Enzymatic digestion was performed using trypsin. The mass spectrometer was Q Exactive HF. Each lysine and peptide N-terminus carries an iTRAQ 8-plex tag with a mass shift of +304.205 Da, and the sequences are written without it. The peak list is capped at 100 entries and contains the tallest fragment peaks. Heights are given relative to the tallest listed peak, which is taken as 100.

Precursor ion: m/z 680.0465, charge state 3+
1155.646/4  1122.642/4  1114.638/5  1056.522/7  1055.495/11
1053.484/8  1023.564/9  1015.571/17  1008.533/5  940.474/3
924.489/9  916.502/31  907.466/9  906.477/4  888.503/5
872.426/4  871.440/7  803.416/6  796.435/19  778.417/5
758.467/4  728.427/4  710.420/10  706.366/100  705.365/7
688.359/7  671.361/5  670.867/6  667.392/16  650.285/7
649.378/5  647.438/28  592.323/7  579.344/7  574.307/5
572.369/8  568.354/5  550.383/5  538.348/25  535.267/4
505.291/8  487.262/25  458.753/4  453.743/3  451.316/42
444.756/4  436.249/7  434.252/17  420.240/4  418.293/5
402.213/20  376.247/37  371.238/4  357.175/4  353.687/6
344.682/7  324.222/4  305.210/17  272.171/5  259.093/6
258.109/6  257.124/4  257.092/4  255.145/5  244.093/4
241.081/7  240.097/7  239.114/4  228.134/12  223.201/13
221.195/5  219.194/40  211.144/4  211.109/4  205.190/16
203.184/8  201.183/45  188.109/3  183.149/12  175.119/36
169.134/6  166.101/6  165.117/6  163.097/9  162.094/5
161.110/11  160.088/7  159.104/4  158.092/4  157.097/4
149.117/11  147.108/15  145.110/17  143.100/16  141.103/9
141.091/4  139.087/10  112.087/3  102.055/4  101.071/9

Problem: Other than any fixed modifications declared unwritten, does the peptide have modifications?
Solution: Modifications to report: none.

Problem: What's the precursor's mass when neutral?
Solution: 2037.118 Da [(m/z − 1.00728) × 3].

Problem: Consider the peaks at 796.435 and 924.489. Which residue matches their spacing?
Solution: Measured gap 128.054 versus residue mass 128.059: a match to glutamine (Q).

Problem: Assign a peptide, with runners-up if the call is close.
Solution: EASNPLVVQEESK
Confidence: confident

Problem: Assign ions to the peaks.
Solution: 706.366 = b4, 451.316 = y1, 916.502 = b6, 538.348 = y2, 796.435 = y4, 434.252 = b1, 1015.571 = b7, 305.210 = whole tag, 667.392 = y3, 907.466 = y5-NH3, 1023.564 = y6, 101.071 = immonium Q, 924.489 = y5, 505.291 = b2, 688.359 = b4-H2O, 592.323 = b3, 803.416 = b5, 888.503 = a6, 649.378 = y3-H2O, 1114.638 = b8, 574.307 = b3-H2O, 778.417 = y4-H2O, 357.175 = VQE internal, 102.055 = immonium E, 906.477 = y5-H2O, 453.743 = y5-H2O²⁺